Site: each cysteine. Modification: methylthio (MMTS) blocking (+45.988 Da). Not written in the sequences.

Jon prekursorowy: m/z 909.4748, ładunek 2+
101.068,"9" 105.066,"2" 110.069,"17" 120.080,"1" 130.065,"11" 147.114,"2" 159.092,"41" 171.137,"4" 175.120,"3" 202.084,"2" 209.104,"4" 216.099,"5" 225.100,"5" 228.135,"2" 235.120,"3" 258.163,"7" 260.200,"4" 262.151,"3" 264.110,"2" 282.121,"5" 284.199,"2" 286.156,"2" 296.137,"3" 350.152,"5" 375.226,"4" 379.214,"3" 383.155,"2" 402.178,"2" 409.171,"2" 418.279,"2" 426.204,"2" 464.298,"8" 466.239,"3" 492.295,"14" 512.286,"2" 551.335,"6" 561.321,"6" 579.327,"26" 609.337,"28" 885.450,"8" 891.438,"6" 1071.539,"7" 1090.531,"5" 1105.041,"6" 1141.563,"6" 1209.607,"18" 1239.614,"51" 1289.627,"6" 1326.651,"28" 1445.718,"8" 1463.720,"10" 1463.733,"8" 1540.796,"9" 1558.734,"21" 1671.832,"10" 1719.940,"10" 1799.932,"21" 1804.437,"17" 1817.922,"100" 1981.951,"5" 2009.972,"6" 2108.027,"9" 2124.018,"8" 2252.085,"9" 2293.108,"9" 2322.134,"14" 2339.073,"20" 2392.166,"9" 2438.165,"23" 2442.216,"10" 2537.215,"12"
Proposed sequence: IGIAHSPAWFEPHDLK (99%)
PTMs: none; Formula: C86H124N22O22; Theoretical neutral mass: 1816.9261 Da; Precursor mass error: +4.9 ppm; Bond coverage: 11 of 15; Measured neutral mass: 1816.935 Da
Interpreted peaks:
m/z 110.069: H immonium
m/z 120.080: F immonium
m/z 147.114: y1
m/z 159.092: W immonium
m/z 209.104: int AH
m/z 225.100: int HS
m/z 235.120: int PH
m/z 260.200: y2
m/z 284.199: b3
m/z 296.137: int AHS
m/z 375.226: y3
m/z 464.298: a5
m/z 492.295: b5
m/z 512.286: y4
m/z 551.335: a6
m/z 561.321: b6-H2O
m/z 579.327: b6
m/z 609.337: y5
m/z 885.450: y7
m/z 1071.539: y8
m/z 1209.607: b11
m/z 1239.614: y10
m/z 1326.651: y11
m/z 1445.718: y12-H2O
m/z 1463.720: y12
m/z 1558.734: b14
m/z 1671.832: b15

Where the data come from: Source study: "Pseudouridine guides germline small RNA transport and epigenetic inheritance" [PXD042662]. Origin (species): Arabidopsis thaliana. Sample conditions: extract: anti-GFP immunoprecipitation. Protease used: trypsin. Acquisition was done on Orbitrap Exploris 480.